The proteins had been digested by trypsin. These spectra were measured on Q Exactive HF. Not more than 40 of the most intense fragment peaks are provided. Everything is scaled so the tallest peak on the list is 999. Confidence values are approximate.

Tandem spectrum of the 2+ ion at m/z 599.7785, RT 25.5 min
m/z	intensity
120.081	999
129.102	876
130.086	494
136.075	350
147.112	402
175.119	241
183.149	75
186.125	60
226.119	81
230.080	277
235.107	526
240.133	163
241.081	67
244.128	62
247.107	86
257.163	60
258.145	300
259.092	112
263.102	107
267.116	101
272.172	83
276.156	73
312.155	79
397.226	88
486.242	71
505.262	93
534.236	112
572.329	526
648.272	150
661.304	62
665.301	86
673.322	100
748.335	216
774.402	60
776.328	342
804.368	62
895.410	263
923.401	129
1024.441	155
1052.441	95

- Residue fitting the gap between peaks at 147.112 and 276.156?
  Observed 129.044, residue mass 129.043, matched to glutamate (E).

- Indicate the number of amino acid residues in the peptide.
  The peptide is 9 residues long.

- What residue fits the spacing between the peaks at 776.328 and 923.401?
  Gap of 147.073 observed, consistent with residue mass 147.068 for phenylalanine (F).

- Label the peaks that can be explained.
  120.08 imm(F), 129.10 y1-H2O, 130.09 y1-NH3, 147.11 y1, 235.11 a2, 258.15 y2-H2O, 263.10 b2, 276.16 y2, 648.27 b5, 748.34 a6, 776.33 b6, 895.41 a7, 923.40 b7, 1024.44 a8, 1052.44 b8

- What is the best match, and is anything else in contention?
  #1 DFDRNQFEK 0.99

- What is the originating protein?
  Peptidase T (pepT, B4EVF6, Proteus mirabilis), residues 281 to 289.

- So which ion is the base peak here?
  At m/z 120.081 the ion is imm(F), which denotes the immonium ion of phenylalanine.